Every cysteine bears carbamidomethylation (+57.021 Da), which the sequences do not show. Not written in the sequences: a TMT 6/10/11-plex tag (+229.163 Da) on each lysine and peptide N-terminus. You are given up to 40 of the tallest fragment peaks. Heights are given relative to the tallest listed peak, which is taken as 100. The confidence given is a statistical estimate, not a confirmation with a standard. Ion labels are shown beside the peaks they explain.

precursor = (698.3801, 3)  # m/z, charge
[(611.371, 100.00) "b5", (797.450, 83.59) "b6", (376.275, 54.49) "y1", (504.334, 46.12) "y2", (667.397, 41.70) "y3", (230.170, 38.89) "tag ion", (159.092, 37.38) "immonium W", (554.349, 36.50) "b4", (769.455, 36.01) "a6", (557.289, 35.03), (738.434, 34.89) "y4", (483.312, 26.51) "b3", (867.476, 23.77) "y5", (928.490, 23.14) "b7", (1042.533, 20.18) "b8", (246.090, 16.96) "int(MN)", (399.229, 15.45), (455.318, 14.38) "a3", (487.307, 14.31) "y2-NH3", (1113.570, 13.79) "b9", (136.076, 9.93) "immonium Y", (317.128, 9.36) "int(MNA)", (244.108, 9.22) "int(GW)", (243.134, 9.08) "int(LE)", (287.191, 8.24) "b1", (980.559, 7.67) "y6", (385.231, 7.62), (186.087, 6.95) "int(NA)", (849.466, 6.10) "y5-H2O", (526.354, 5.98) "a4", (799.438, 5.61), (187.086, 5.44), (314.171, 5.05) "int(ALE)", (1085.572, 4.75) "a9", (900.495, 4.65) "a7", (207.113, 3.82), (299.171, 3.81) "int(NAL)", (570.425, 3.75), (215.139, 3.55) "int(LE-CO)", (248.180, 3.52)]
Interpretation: GPVAGWMNALEAYQK, probability 0.99
Error: +0.2 ppm | Intensity explained: 90% | Bonds covered: 13 of 14 | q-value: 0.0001 | Organism: Mus musculus | Stretches of unproven order: P2-V3

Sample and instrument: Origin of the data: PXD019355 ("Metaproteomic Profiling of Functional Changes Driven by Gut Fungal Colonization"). Sample organism: Mus musculus. Jejunal tissue lysed by bead-beating, trypsin digested, TMT 6-plex labelled, C18 nanoLC 120 min gradient, Orbitrap Fusion Lumos with MS2 and MS3 (SPS) acquisition. Conditions of this sample: material: jejunal tissue. The digestion used trypsin. Instrument and fragmentation method: Orbitrap Fusion Lumos, HCD.